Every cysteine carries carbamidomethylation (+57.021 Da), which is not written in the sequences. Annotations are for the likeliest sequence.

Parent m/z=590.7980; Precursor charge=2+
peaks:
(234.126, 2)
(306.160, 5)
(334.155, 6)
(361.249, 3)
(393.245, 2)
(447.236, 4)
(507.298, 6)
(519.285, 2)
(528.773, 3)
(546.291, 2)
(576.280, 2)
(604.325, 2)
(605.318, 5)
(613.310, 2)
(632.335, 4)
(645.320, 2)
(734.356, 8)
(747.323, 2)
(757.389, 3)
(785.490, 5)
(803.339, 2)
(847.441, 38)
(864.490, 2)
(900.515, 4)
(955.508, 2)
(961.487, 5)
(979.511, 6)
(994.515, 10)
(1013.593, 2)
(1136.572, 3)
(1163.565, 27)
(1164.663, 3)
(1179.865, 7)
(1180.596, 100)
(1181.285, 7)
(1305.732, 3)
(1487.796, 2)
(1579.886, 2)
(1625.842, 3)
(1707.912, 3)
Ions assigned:
a2 306.16
b2 334.16
y2 361.25
b3 447.24
b4 576.28
y4 605.32
y5 734.36
y6 847.44
y7 994.52
precursor 1180.60
Suggested sequence: WFLEDEK[hydroxyisobutyryl]K - 80%; WFLEDEKK[hydroxyisobutyryl] - 10%
Positional isomers that this scan does not fully resolve.
Source protein: Transcobalamin-2 (Tcn2, O88968) | Measured neutral mass: 1179.581 Da

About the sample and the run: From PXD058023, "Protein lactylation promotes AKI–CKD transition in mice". This sample is of Mus musculus origin. Conditions of this sample: material: kidney. The proteins underwent trypsin digestion. What were the spectra measured on? timsTOF Pro. Charge deconvolution was applied to those fragments whose charge was readable.